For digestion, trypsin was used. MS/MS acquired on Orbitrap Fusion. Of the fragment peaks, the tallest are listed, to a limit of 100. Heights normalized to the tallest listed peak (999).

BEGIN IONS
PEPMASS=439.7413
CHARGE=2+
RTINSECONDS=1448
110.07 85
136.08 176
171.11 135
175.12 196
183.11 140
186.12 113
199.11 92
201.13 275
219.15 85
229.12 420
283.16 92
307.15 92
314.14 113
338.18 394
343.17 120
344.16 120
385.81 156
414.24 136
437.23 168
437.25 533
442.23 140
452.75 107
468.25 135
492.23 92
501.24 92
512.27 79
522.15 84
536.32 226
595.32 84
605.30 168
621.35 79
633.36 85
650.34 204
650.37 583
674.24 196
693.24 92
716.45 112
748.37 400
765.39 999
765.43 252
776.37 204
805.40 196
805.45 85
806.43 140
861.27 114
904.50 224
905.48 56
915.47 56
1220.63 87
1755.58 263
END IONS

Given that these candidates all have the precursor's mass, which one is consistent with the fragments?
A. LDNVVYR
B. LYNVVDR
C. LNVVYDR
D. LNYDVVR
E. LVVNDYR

Option A. Count of matched b and y ions: 9 for A, 2 for B, 2 for C, 3 for D and 3 for E.

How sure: 0.99
What each peak is: 136.08 -> imm. Y | 175.12 -> y1 | 201.13 -> a2 | 229.12 -> b2 | 338.18 -> y2 | 343.17 -> b3 | 437.25 -> y3 | 442.23 -> b4 | 536.32 -> y4 | 650.37 -> y5 | 748.37 -> y6-17 | 765.39 -> y6